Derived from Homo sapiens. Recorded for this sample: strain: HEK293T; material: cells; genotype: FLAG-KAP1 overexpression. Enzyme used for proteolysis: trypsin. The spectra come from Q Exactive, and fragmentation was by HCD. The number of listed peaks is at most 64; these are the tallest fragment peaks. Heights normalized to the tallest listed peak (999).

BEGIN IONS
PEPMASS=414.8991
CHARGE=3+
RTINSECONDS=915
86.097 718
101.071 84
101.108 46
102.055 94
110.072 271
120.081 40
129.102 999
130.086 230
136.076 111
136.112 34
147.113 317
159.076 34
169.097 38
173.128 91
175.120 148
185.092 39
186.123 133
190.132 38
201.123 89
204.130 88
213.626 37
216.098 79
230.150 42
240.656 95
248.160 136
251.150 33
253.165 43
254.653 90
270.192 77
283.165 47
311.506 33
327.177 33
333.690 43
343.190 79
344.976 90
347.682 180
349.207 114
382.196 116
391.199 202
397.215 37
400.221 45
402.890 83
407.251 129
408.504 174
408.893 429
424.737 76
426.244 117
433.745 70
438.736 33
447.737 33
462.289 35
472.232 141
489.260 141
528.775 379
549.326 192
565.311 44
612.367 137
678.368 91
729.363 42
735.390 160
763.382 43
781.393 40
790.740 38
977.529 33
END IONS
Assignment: IRHTGESLTTK
Est. probability: 99%
Precursor error: +2.1 ppm; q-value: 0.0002; Taxon: Homo sapiens; Neutral mass: 1241.675 Da; Order taken from the database: I1-R2
Fragment matches:
m/z 86.10: immonium L/I
m/z 101.11: immonium K
m/z 102.06: immonium E
m/z 110.07: immonium H
m/z 129.10: y1-H2O
m/z 130.09: y1-NH3
m/z 147.11: y1
m/z 159.08: TG internal
m/z 173.13: SL-CO internal
m/z 201.12: SL internal
m/z 204.13: b3++
m/z 230.15: y2-H2O
m/z 248.16: y2
m/z 253.17: b2-NH3
m/z 254.65: b4++
m/z 270.19: b2
m/z 283.17: b5++
m/z 347.68: b6++
m/z 349.21: y3
m/z 382.20: b7-H2O++
m/z 391.20: b7++
m/z 407.25: b3
m/z 408.89: prec-H2O+++
m/z 438.74: b8-H2O++
m/z 447.74: b8++
m/z 462.29: y4
m/z 489.26: b9-H2O++
m/z 549.33: y5
m/z 565.31: b5
m/z 678.37: y6
m/z 735.39: y7
m/z 763.38: b7-H2O
m/z 781.39: b7
m/z 977.53: b9-H2O